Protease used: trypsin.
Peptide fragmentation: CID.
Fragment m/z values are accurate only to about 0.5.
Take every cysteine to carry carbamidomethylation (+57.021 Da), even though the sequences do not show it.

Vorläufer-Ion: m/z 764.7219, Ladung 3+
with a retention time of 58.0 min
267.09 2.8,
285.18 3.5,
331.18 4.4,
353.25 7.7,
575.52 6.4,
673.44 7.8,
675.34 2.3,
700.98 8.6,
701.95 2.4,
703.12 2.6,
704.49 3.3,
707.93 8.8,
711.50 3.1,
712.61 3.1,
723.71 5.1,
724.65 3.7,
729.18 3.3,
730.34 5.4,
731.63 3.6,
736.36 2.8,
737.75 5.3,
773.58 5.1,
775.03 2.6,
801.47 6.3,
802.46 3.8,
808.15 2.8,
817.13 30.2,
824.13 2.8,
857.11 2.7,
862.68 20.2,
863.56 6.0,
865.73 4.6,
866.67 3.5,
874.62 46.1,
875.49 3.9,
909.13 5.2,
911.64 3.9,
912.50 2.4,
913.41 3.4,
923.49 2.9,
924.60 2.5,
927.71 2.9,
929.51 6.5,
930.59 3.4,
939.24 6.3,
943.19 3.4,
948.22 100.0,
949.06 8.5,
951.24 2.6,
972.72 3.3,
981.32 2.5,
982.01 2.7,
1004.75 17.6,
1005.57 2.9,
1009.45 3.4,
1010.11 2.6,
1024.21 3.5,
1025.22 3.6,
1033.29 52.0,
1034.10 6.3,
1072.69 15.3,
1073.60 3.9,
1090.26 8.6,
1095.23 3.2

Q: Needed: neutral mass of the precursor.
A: Mass (neutral) 2291.144 Da, computed as (m/z − 1.00728) × 3.

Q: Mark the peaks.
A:
| m/z | ion |
|---|---|
| 948.22 | y(16)++ |
| 1033.29 | y(18)++ |
| 874.62 | y(15)++ |
| 817.13 | y(14)++ |
| 1004.75 | y(17)++ |
| 1090.26 | y(19)++ |
| 673.44 | y(6) |
| 929.51 | y(8) |
| 801.47 | y(7) |
| 773.58 | y(13)++ |
| 331.18 | y(3) |
| 802.46 | y(7) iso1 |
| 285.18 | b(3) |
| 930.59 | y(8) iso1 |
| 675.34 | y(11)++ |

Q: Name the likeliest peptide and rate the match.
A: LNGLFDSPVKEYQQNIDSPK
Probability: 99%

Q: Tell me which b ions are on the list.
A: b3.